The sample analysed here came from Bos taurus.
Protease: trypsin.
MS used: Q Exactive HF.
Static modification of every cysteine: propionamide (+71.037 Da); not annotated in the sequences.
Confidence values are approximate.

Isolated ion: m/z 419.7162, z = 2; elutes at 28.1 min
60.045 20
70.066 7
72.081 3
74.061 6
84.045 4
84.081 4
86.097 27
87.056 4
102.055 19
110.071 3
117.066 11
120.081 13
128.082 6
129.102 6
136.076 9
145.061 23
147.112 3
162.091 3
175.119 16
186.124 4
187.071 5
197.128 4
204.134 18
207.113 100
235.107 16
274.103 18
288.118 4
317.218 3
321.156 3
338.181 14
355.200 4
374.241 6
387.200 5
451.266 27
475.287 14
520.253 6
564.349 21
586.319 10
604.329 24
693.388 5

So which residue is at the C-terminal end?
K, that is, lysine.

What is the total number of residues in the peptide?
8 residues.

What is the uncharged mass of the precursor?
Neutral mass: 837.418 Da; formula: (m/z − 1.00728) × 2.

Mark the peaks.
y(1) +K at 147.112; y(2) +G at 204.134; y(3) +I at 317.218; y(4) +G at 374.241; y(5) +T at 475.287; y(6) +E at 604.329; b(2) +SF at 235.107; y(1)-H2O at 129.102; y(2)-H2O at 186.124; y(6)-H2O at 586.319; a(1) at 60.045; a(2) at 207.113; internal-ETG at 288.118; Imm-T at 74.061; Imm-E-H2O at 84.045; Imm-K-NH3 at 84.081; Imm-L/I at 86.097; Imm-E at 102.055; Imm-F at 120.081

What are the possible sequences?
{"SFETGIGK": 0.90}
Likely co-fragmented peptide: SGEILYR, charge 2, m/z 419.23; its peaks: b(2) at 145.061; y(1) at 175.119; b(3) at 274.103; y(2) at 338.181; y(3) at 451.266; y(4) at 564.349; y(5) at 693.388